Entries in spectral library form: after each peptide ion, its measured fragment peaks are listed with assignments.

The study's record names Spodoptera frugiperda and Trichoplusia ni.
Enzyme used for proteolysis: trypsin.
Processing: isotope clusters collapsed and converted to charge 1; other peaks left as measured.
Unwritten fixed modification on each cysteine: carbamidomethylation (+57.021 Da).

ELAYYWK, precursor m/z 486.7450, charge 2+
120.0810 14
129.1021 12 y1-H2O
130.0864 9 y1-NH3
136.0760 31 imm Y
147.1133 22 y1
147.7093 2
159.0918 10 imm W
162.6907 2
175.1195 5
178.2088 2
183.1494 89
185.1295 2
197.1288 15
201.1422 3
207.1131 3
211.1443 33
215.1392 19 a2
218.1499 10
226.0821 4
244.0945 4
245.7405 2
258.1088 16
268.1678 4
282.1828 7
294.1477 3
300.1568 4
308.5518 2
311.1714 3
319.1970 29
322.1598 3
329.1466 14
333.1912 25 y2
341.1482 2
350.1499 4
371.1907 4
397.2100 5
398.1680 4
412.1832 3
432.2840 8
433.2860 8
442.2308 9
454.2280 3
458.2512 17
483.2227 3
496.2579 20 y3
503.3201 3
526.2701 4
540.2848 3
574.3581 8
575.3599 11
597.3010 3
615.3225 4
632.5581 2
659.3218 16 y4
671.7077 3
689.3825 9
690.3890 19
730.3599 24 y5
760.4178 17
761.4216 100
763.4348 4
874.5051 64
Confidence: 0.95

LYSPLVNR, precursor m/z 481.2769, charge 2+
120.0813 2
136.0648 2
136.0760 36 imm Y
147.1135 1
157.0975 5 int(SP-CO)
158.0923 1 y1-NH3
175.1193 12 y1
183.1495 3 int(PL-CO)
185.0923 4 int(SP)
211.1452 2 int(PL)
247.1084 1
249.1306 2
249.1600 49 a2
251.1030 2 int(YS)
265.1180 6
272.1727 1
277.1549 23 b2
280.1639 2 int(SPL-H2O)
289.1616 4 y2
294.1828 2
298.1774 3 int(SPL)
300.2242 1
322.1880 8
335.7082 1
343.2042 4 y6++
364.1872 3 b3
384.1666 1
388.2297 12 y3
405.2146 1
412.1625 6
415.2003 1
415.7304 2 y7-H2O++
417.2364 2
430.1721 3
432.7227 10
435.2725 14
472.7560 2
501.3141 16 y4
506.2654 1
572.3310 32
581.3417 3 y5-NH3
598.3681 88 y5
598.4760 2
633.3179 2
655.3887 2 b6-H2O
667.3904 14 y6-H2O
668.3741 5 y6-NH3
671.8289 1
685.4005 100 y6
689.3770 1
695.3766 1
719.3853 1
720.4021 1
735.3947 6
770.3817 7
830.4459 2 y7-H2O
846.4263 29
848.4615 25 y7
864.4388 9
970.4956 6
Confidence: 0.99